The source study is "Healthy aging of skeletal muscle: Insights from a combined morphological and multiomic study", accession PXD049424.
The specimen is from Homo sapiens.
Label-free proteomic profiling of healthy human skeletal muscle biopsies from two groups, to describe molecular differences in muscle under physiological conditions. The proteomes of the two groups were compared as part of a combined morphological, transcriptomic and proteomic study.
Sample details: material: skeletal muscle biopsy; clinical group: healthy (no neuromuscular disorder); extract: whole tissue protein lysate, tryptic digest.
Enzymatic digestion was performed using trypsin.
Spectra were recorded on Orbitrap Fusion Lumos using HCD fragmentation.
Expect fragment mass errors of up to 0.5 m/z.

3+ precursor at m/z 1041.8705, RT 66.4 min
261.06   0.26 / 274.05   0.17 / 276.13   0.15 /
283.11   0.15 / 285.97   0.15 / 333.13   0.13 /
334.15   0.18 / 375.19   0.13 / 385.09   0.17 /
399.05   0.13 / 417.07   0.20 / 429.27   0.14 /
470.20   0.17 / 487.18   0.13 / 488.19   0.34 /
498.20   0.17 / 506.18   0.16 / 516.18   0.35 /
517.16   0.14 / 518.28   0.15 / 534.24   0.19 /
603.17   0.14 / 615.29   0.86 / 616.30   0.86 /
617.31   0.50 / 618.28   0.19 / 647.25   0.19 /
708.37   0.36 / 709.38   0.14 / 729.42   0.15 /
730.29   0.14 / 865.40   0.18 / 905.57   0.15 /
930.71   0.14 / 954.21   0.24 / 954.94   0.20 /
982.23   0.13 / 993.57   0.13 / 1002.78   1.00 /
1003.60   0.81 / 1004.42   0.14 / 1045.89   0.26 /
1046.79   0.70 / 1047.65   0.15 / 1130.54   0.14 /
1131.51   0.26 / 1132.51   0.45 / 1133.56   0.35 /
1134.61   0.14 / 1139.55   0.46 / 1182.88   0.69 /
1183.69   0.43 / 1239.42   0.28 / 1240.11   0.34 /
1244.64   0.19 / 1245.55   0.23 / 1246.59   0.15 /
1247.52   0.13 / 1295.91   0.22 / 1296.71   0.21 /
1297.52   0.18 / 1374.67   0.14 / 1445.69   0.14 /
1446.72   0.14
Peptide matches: {"MESSVILSWSPPPHGERPVTIDGYLVEK": "99%"}
Formula: C141H219N35O43S; Mass error: +4.8 ppm; Bonds covered: 13 of 27; Neutral mass: 3122.590 Da; Order taken from the database: M1-E2, S3-V5, P13-D22, G23-Y24, E27-K28
Peak annotations:
- y2, 276.13
- y3, 375.19
- y4, 488.19
- y6, 708.37
- y16 2+, 905.57
- y17 2+, 954.21
- y18 2+, 1002.78
- y19 2+, 1045.89
- y20 2+, 1139.55
- y21 2+, 1182.88
- y22 2+, 1239.42
- y23 2+, 1295.91
- b2, 261.06
- b5, 534.24
- b6, 647.25
- y4-H2O, 470.20
- b4-H2O, 417.07
- b5-H2O, 516.18
- a5, 506.18
- y18-H2O 2+ or b27 3+, 993.57
- b5-H2O M+1, 517.16
- y6 M+1, 709.38